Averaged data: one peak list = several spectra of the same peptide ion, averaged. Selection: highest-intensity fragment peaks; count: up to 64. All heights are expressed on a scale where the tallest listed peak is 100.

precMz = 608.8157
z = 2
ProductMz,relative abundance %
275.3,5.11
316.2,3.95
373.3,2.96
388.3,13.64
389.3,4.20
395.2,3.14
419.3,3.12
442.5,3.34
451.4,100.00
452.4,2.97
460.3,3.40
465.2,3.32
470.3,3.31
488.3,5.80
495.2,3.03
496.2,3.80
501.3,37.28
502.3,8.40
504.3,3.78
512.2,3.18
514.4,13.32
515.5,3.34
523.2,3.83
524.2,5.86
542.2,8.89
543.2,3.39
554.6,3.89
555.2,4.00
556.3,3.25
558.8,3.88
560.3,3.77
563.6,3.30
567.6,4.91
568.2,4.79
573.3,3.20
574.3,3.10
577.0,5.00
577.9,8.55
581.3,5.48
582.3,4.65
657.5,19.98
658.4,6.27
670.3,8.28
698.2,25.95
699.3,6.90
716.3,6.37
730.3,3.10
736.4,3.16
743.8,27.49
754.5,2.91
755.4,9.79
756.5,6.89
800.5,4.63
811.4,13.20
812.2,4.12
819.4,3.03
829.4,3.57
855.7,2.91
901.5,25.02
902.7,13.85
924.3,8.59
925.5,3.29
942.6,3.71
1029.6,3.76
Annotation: 275.3 -> y2 +QK, 388.3 -> y3 +I, 501.3 -> y4 +I, 657.5 -> y6 +GV, 901.5 -> y8 +PM[Oxidation], 451.4 -> y8²⁺, 316.2 -> b3 +EGE, 560.3 -> b5 +PM[Oxidation], 716.3 -> b7 +GV, 829.4 -> b8 +I, 942.6 -> b9 +I, 395.2 -> b4-H2O, 542.2 -> b5-H2O, 811.4 -> b8-H2O, 389.3 -> y3 M+1, 502.3 -> y4 M+1, 543.2 -> b5-H2O M+1, 658.4 -> y6 M+1
Best hit: EGEPM[Oxidation]GVIIQK
Reliability: firm, 99%
Modifications: oxidation on M5
Elemental formula: C52H89N13O18S
Monoisotopic mass: 1215.6169 Da
Matched intensity: 50%
Cleavages seen: 5 of 10
Source protein: Arginine--tRNA ligase (argS, P11875)
Organism: Escherichia coli

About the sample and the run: Organism of origin: Escherichia coli. Which fragmentation method? CID. Fragment masses are of low resolution, good to about 0.5 m/z.